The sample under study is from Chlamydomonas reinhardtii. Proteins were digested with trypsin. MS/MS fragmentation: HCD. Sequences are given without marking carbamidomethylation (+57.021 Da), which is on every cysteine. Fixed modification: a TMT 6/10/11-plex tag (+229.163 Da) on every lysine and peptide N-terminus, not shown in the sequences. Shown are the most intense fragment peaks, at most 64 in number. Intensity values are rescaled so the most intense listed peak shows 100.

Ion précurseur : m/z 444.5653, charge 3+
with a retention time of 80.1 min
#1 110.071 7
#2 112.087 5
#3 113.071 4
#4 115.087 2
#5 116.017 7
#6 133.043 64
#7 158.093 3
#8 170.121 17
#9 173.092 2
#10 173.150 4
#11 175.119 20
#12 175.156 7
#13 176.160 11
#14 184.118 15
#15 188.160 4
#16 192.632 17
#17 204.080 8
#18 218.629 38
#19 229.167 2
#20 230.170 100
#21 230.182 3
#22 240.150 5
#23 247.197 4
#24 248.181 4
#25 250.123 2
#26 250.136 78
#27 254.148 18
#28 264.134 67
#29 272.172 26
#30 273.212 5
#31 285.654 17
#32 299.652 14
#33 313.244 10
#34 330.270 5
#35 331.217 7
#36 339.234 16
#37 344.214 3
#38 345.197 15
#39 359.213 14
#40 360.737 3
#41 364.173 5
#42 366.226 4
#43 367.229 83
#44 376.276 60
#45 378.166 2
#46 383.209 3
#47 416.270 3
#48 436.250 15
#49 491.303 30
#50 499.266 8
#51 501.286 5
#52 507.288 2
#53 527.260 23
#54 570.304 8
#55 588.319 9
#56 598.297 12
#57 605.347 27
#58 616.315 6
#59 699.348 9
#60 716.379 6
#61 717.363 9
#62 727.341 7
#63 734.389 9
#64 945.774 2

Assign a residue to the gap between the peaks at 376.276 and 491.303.
Gap 115.027: aspartate (D), residue mass 115.027.

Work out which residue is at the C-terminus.
Lysine, symbol K.

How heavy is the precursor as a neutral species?
1330.674 Da, which is the difference m/z − 1.00728 multiplied by 3.

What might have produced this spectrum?
1. HCAENDK (99%)

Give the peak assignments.
110.071: imm(H) | 133.043: imm(C(cam)) | 184.118: b1++ | 230.170: tag ion | 264.134: b2++ | 299.652: b3++ | 339.234: a1 | 364.173: b4++ | 367.229: b1 | 376.276: y1 | 491.303: y2 | 499.266: a2 | 527.260: b2 | 570.304: a3 | 588.319: y3-NH3 | 598.297: b3 | 605.347: y3 | 699.348: a4 | 716.379: y4-H2O | 717.363: y4-NH3 | 727.341: b4 | 734.389: y4

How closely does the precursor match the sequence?
Computed m/z 444.5641, giving +2.7 ppm error.